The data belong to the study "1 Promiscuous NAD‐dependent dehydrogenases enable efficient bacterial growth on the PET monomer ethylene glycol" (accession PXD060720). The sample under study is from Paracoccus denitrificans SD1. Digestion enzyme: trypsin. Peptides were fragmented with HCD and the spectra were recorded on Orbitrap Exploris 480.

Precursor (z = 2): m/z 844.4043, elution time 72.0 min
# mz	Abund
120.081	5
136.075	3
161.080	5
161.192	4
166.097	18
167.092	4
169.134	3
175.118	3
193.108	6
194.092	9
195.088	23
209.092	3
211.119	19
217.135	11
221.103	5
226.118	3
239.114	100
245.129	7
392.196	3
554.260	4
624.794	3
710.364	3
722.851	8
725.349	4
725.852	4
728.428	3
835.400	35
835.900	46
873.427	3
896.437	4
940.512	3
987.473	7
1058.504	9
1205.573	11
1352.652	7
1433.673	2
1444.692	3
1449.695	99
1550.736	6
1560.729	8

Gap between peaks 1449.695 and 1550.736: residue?
The observed gap, 101.041, agrees with the residue mass of threonine (T), 101.048.

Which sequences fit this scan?
HTPFFANYRPQFY [near certain, 99%]

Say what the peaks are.
120.081: Imm-F
136.075: Imm-Y
211.119: a2
217.135: int PF-CO
221.103: b2-H2O
226.118: int PQ
239.114: b2
245.129: int PF
392.196: int PFF
554.260: y4
710.364: y5
725.349: y11^2
725.852: y11^2 13C
835.400: parent-H2O^2
835.900: parent-NH3^2
873.427: y6
987.473: y7
1058.504: y8
1205.573: y9
1352.652: y10
1449.695: y11
1550.736: y12

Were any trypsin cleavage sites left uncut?
No.